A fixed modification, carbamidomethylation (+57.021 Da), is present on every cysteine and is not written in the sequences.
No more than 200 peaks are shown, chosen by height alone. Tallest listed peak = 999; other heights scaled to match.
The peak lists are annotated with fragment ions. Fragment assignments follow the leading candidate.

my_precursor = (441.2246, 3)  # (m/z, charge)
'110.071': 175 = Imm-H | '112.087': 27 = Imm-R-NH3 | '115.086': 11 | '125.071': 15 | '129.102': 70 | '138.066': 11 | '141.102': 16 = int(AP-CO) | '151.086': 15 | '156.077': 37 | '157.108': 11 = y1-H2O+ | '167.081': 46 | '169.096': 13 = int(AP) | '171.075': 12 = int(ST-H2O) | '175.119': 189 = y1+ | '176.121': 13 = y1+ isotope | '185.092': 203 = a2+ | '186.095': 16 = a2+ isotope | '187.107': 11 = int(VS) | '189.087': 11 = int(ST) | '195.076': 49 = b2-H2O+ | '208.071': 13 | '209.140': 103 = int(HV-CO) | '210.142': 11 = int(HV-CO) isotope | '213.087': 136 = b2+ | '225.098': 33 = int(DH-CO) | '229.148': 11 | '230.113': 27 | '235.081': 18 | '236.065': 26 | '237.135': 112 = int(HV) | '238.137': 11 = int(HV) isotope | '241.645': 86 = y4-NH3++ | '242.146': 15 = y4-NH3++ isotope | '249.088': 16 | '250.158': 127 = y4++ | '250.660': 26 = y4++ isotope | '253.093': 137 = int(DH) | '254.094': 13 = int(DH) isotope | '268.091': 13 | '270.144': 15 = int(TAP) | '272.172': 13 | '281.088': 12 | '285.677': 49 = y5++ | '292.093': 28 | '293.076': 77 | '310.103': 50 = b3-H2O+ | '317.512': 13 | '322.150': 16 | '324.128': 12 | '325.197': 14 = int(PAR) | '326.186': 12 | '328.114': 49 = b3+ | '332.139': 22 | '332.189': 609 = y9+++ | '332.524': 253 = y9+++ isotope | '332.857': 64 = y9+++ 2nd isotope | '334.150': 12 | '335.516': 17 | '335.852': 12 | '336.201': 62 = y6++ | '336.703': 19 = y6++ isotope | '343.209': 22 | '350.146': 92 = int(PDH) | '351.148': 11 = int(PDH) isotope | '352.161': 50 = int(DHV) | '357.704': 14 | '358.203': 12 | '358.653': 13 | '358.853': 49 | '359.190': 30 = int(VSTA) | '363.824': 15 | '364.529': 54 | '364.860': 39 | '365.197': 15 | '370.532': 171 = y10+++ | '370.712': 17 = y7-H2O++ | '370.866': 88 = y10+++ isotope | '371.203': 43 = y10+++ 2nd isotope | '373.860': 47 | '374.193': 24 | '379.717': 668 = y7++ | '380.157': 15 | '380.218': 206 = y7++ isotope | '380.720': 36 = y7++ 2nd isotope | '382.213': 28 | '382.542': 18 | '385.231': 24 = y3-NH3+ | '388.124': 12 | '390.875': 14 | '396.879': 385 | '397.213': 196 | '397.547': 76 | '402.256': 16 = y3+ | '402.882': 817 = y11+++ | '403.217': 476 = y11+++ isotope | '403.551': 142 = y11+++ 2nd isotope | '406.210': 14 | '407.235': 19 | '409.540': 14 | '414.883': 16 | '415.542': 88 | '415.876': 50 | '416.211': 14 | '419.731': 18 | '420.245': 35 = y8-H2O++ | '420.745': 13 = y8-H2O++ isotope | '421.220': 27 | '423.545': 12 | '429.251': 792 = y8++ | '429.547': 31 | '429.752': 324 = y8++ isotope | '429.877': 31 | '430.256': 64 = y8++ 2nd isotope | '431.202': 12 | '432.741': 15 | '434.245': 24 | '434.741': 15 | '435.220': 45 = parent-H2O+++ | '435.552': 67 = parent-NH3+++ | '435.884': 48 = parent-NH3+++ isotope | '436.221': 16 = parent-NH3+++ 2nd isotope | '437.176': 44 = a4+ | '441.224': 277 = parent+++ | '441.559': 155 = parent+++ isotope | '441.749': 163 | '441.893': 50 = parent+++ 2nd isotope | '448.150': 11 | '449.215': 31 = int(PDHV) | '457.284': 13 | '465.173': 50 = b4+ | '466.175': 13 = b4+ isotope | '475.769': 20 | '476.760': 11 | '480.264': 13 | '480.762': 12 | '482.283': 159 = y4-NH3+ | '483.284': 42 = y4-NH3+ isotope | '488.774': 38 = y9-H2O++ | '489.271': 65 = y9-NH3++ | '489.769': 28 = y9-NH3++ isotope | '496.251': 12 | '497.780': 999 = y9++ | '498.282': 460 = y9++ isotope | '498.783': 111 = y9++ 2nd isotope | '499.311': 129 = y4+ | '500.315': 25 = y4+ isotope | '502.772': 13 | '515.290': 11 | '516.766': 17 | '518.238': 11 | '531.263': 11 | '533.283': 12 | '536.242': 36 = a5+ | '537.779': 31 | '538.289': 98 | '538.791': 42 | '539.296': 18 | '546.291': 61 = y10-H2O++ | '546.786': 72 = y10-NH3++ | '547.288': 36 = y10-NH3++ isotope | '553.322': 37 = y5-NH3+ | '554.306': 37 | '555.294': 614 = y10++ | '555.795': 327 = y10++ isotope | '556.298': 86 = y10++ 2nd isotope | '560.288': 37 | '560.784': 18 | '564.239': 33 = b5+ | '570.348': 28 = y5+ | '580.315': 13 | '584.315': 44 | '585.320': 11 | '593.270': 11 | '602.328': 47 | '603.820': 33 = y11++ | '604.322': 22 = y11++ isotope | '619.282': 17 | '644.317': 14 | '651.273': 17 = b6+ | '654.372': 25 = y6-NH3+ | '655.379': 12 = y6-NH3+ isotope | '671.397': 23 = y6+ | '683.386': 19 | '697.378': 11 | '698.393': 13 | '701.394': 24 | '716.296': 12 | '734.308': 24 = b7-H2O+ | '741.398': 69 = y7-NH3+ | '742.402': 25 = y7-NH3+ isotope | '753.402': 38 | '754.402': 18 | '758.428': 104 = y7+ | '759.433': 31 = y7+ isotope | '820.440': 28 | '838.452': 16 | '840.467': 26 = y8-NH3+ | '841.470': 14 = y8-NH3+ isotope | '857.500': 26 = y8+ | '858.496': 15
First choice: DPDHVSTAPARR
Probability correct: 99%
Chemical formula: C54H88N20O19; Error: -1.1 ppm; Intensity explained: 79%; Cleavages seen: 10 of 11

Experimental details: Recorded for this sample: run type: standard. Fragmentation technique: HCD. Sample: chemically synthesised peptides.